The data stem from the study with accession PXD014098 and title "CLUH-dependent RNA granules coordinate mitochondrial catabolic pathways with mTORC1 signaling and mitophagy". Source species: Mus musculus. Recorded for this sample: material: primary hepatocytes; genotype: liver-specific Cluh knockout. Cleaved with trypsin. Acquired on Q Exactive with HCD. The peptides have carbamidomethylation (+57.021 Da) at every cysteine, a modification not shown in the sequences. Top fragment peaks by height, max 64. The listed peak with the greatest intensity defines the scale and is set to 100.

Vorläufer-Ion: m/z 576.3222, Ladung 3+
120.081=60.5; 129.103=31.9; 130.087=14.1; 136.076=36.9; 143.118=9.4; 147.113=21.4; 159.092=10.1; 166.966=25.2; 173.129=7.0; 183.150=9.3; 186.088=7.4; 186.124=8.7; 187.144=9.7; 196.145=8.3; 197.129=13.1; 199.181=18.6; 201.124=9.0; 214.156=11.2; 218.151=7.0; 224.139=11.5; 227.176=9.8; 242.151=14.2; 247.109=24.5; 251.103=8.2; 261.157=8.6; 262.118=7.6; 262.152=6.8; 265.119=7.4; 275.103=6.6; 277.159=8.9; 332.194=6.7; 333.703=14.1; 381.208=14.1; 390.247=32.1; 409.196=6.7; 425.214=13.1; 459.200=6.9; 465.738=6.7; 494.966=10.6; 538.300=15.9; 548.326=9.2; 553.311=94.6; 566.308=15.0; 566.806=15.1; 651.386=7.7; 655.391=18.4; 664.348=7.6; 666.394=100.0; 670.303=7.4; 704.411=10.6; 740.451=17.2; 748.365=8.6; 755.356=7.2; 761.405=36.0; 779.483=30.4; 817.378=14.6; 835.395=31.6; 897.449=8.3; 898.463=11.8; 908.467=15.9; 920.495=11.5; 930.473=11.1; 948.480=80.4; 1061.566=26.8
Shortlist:
#1 EDFRSLSLILYSRK: 0.99
Monoisotopic mass: 1725.9414 Da
Error: +2.0 ppm
Share of listed intensity explained: 59%
Bond coverage: 8 of 13
Protein match: Vitamin D-binding protein (Gc, P21614)
Labelled peaks:
120.081 → F immonium
129.103 → y1-18
130.087 → y1-17
136.076 → Y immonium
147.113 → y1
173.129 → internal-SL-28
199.181 → internal-LI-28
201.124 → internal-SL
227.176 → internal-LI
251.103 → internal-YS
277.159 → y4^2+
333.703 → y5^2+
390.247 → y3
409.196 → b7-18^2+
465.738 → b8-18^2+
494.966 → y12^3+
553.311 → y4
666.394 → y5
748.365 → b6
779.483 → y6
835.395 → b7
930.473 → b8-18
948.480 → b8
1061.566 → b9